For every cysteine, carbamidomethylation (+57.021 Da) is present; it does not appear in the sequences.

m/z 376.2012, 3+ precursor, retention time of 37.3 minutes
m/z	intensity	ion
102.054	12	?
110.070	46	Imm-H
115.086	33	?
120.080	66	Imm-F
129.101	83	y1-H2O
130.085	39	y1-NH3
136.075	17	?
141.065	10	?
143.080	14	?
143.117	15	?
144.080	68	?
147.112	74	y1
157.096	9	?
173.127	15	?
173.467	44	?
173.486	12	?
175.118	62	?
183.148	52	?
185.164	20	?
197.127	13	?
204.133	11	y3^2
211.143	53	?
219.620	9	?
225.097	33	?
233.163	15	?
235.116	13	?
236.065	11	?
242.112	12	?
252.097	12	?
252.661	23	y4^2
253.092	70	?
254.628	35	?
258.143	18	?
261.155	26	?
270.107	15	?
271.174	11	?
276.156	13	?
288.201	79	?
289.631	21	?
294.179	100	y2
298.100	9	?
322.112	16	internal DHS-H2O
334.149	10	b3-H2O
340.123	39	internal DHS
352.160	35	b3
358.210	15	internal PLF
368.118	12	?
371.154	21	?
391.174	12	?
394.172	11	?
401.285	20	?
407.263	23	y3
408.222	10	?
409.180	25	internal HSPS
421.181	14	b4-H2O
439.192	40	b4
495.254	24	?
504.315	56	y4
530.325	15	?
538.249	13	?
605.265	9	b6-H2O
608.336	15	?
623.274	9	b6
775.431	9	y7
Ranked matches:
  VDHSPSPLFK (prob. 99%)
PTMs: none
Calculated monoisotopic mass: 1125.5819 Da
Taxon: Labeo rohita
Neutral mass: 1125.582 Da
Order not fixed by the main ion series: V1-H3, P5-S6

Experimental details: The biological source of the sample is Labeo rohita. Sample details: material: intestine tissue; treatment: vehicle (PBS injection); time: 48 hours post infection. Enzyme used for proteolysis: trypsin. The mass spectrometer used was Orbitrap Fusion, with HCD as the fragmentation method.